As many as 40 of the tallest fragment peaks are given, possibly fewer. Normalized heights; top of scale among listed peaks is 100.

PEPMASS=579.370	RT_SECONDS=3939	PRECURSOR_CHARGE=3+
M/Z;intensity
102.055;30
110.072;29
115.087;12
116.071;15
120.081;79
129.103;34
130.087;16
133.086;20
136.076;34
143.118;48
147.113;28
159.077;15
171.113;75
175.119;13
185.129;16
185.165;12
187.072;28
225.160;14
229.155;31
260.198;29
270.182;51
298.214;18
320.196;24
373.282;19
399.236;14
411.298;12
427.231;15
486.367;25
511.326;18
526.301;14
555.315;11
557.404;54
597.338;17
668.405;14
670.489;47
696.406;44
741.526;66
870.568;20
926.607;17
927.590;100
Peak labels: 147.113 [y1 +K]; 260.198 [y2 +L]; 373.282 [y3 +L]; 486.367 [y4 +L]; 557.404 [y5 +A]; 670.489 [y6 +L]; 741.526 [y7 +A]; 926.607 [y9 +GQ]; 171.113 [b2 +VA]; 270.182 [b3 +V]; 511.326 [b6 +LGA]; 696.406 [b9 +AGG]; 129.103 [y1-H2O]; 130.087 [y1-NH3]; 668.405 [y15-NH3^2]; 143.118 [a2]; 185.129 [internal-AL]; 298.214 [internal-LAL]; 411.298 [internal-LALL]
Putative peptide: VAVLGAAGGIGQALALLLK via the M+1 peak (0.85)
Modifications: none | Share of listed intensity explained: 54% | Bond coverage: 12 of 18

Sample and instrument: The digesting enzyme was trypsin. Acquired on Orbitrap Exploris 480 with HCD.